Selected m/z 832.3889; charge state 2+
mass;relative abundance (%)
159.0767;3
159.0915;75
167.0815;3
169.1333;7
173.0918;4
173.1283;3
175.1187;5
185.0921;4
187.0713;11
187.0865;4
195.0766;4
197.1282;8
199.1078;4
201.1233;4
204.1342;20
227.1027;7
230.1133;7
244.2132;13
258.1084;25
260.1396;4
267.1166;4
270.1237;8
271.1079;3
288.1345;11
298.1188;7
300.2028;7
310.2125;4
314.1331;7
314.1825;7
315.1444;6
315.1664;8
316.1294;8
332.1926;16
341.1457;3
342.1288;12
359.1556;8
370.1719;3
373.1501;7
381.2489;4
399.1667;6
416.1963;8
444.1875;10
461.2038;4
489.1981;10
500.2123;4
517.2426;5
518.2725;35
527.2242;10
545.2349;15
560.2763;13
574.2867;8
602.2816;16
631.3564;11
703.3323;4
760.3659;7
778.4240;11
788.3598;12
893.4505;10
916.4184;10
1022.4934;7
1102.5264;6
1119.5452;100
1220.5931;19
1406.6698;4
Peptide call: AGEWTPEDFLWQGK 0.99
Mods: none; Molecular formula: C78H106N18O23; Matched intensity: 78%; Source protein: NECAP PHear domain-containing protein (EHI_007350, C4M7C6); Location: 32-45; Protein's organism: Entamoeba histolytica; Residues whose order the peaks leave open: A1-E3, G13-K14
Interpreted peaks:
159.0767: int. GE-CO
159.0915: immonium W
187.0713: int. GE
199.1078: int. TP
204.1342: y(2)
227.1027: int. PE
230.1133: a(3)
258.1084: b(3)
260.1396: int. WT-CO
270.1237: int. WT-H2O
288.1345: int. WT
298.1188: int. EW-H2O
314.1825: y(3)-H2O
315.1444: int. WQ
315.1664: y(3)-NH3
316.1294: int. EW
332.1926: y(3)
342.1288: int. PED
373.1501: int. GEW
444.1875: b(4)
489.1981: int. PEDF
517.2426: a(5)
518.2725: y(4)
527.2242: b(5)-H2O
545.2349: b(5)
560.2763: y(9)²⁺
602.2816: y(10)-NH3²⁺
631.3564: y(5)
778.4240: y(6)
788.3598: y(13)-NH3²⁺
893.4505: y(7)
1022.4934: y(8)
1102.5264: y(9)-NH3
1119.5452: y(9)
1220.5931: y(10)
1406.6698: y(11)

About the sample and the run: This sample is of Entamoeba histolytica HM-1:IMSS origin. Conditions of this sample: strain: HM-1:IMSS; material: trophozoites; genotype: empty vector (pEhEx-HA mock); treatment: DSP crosslinking; medium: BIS medium; extract: anti-HA co-immunoprecipitation eluate. Proteins were digested with trypsin. Analysis was carried out on Orbitrap Fusion Lumos.